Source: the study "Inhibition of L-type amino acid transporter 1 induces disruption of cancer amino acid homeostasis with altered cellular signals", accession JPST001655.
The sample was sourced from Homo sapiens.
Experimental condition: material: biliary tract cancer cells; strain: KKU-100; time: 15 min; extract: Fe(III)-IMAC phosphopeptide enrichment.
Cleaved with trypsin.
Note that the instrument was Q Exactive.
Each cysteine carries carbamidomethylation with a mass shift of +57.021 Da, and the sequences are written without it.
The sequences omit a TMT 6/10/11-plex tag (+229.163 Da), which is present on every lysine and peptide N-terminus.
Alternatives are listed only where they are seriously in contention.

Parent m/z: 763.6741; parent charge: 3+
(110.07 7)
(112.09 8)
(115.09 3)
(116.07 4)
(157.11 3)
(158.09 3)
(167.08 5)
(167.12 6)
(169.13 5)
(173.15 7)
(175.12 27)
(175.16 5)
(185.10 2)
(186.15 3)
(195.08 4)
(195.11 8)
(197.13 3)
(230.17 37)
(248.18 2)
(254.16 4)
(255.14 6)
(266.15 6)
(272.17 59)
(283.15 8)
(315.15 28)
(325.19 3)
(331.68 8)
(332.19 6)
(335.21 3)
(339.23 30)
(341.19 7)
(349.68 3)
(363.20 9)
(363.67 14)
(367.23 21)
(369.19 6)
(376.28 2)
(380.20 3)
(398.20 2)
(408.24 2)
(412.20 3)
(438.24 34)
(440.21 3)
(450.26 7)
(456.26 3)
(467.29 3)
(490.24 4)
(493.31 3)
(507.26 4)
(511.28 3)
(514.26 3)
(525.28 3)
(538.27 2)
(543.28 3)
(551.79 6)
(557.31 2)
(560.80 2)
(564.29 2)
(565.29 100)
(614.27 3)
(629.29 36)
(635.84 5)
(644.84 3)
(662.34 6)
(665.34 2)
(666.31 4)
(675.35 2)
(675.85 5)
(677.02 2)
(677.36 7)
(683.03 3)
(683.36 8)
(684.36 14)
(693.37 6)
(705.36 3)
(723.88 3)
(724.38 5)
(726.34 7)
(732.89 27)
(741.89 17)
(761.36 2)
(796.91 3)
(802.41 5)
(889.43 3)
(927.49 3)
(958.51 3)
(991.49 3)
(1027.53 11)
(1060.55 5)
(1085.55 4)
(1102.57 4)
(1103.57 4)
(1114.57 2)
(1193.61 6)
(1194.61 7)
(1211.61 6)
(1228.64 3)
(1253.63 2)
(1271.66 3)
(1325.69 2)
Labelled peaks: 565.29 is b3-CH4SO | 272.17 is y2 | 230.17 is intact tag | 629.29 is b3 | 438.24 is y4-H3PO4 | 339.23 is a1 | 315.15 is b3²⁺ | 175.12 is y1 | 367.23 is b1 | 363.67 is b4²⁺ | 363.20 is internal PPPA | 112.09 is R-NH3 immonium | 341.19 is y3-H3PO4 | 450.26 is b2-CH4SO | 726.34 is b4 | 110.07 is H immonium | 662.34 is b4-CH4SO | 255.14 is y2-NH3 | 266.15 is internal PPA | 254.16 is y2-H2O | 158.09 is y1-NH3 | 991.49 is b7 | 412.20 is b5²⁺ | 514.26 is b2 | 325.19 is internal PVQ | 927.49 is b7-CH4SO | 157.11 is y1-H2O | 440.21 is internal PVQD
Match: HM(+15.99)DPPPAPVQDRS(+79.97)PS(+79.97)PR
How sure: confident
Modified residues: oxidation on M2, phosphorylation on S13 and phosphorylation on S15 | Intensity explained: 59% | Organism: Homo sapiens | Order not fixed by the main ion series: P6-A7, P8-S15